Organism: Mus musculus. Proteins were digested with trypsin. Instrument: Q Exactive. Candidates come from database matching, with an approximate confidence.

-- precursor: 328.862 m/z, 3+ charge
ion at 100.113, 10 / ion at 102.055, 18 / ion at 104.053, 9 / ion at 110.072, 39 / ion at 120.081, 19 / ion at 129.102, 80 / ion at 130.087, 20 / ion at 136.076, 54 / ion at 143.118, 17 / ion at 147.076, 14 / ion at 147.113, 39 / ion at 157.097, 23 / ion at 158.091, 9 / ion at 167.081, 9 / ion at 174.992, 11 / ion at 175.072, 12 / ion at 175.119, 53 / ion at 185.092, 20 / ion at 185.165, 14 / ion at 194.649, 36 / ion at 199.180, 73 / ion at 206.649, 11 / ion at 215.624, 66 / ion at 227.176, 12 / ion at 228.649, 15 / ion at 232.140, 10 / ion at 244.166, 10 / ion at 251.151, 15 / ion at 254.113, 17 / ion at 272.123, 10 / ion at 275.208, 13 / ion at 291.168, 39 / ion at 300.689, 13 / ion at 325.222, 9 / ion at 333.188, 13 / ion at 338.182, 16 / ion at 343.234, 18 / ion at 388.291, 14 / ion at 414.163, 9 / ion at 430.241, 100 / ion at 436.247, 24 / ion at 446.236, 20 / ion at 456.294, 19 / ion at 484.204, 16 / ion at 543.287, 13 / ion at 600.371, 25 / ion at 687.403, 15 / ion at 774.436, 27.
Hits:
#1 IPSSPDLKK [99%]
PTMs: none | Calculated monoisotopic mass: 983.5651 Da | Explained intensity: 30% | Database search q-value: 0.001 | Source protein: Potassium voltage-gated channel subfamily A member 2 (Kcna2, P63141) | Neutral mass: 983.564 Da | Order taken from the database: P5-D6
Matched peaks:
129.102 y1-H2O+
147.113 y1+
291.168 y8+++
194.649 y3++
774.436 y7+
600.371 y5+
436.247 y8++
130.087 y1-NH3+
687.403 y6+
388.291 y3+
275.208 y2+
300.689 y5++